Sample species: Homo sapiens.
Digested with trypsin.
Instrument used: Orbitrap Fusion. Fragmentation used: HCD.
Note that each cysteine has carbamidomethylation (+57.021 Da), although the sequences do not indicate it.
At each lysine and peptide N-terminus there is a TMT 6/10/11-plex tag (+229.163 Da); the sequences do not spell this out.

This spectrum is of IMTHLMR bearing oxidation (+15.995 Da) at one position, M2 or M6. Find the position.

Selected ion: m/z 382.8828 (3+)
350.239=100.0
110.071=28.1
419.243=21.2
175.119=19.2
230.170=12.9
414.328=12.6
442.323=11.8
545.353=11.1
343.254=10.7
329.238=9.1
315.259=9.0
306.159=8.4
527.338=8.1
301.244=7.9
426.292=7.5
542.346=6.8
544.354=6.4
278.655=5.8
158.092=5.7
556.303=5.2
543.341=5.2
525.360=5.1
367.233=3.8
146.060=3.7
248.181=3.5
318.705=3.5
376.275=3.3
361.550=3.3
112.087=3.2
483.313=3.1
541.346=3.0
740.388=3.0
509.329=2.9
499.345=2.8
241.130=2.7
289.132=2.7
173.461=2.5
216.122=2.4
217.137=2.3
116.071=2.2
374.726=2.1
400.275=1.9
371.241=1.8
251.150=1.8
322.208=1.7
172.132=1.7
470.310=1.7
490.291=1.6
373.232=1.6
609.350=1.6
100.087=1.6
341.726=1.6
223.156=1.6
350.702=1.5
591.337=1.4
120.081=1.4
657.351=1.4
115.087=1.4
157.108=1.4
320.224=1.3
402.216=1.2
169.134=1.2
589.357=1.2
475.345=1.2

M2 accounts for y4(2+) at 278.655, y2 at 306.159 and y3 at 419.243, which M6 cannot do. Assigned site M2: IM(ox)THLMR.

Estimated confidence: 99%
Interpreted peaks: 110.07 [immonium H] | 112.09 [immonium R-NH3] | 157.11 [y1-H2O] | 158.09 [y1-NH3] | 175.12 [y1] | 230.17 [whole tag] | 278.66 [y4(2+)] | 289.13 [y2-NH3] | 306.16 [y2] | 315.26 [a1] | 343.25 [b1] | 361.55 [prec-CH4SO(3+)] | 402.22 [y3-NH3] | 419.24 [y3] | 426.29 [b2-CH4SO] | 490.29 [b2] | 527.34 [b3-CH4SO] | 556.30 [y4] | 591.34 [b3] | 657.35 [y5] | 740.39 [y6-CH4SO]